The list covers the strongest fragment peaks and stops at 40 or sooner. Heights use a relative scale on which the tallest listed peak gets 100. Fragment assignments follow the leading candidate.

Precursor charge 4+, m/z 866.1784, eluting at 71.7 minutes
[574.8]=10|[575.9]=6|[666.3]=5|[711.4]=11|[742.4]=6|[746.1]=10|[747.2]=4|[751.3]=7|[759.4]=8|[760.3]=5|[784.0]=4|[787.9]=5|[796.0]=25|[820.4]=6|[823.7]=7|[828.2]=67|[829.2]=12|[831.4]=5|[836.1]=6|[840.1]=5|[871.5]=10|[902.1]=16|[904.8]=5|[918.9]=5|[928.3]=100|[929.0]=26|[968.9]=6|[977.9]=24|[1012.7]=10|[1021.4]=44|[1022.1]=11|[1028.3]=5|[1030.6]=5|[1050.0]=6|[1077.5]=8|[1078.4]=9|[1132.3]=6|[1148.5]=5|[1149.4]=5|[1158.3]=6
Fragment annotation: 820.4 [y7], 871.5 [y16++], 928.3 [y17++ +L], 977.9 [y18++ +V], 1021.4 [y19++ +S], 796.0 [y22+++ +AC[Carbamidomethyl]I], 902.1 [y25+++ +FGN], 759.4 [b7], 1077.5 [b10 +FGN], 1148.5 [b11 +A], 574.8 [b11++], 711.4 [b13++ +C[Carbamidomethyl]I], 760.3 [b7 isotope]
Proposed sequence: TC[Carbamidomethyl]IGNNVFGNAC[Carbamidomethyl]ISVLSPGTVITEHYGPTNIR
ID confidence: high
PTMs: carbamidomethylation on C2 and carbamidomethylation on C12
Elemental formula: C149H237N43O48S2

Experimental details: Species in the dataset: Mus musculus and Rattus norvegicus. Recorded for this sample: material: brain membrane fraction; treatment: affinity purification with anti-GBRG2; method: Orbitrap Elite, CID top10. Proteins were cut into peptides with trypsin. Precursors were fragmented using CID. Fragments were measured at unit resolution, so match them within 0.5 m/z.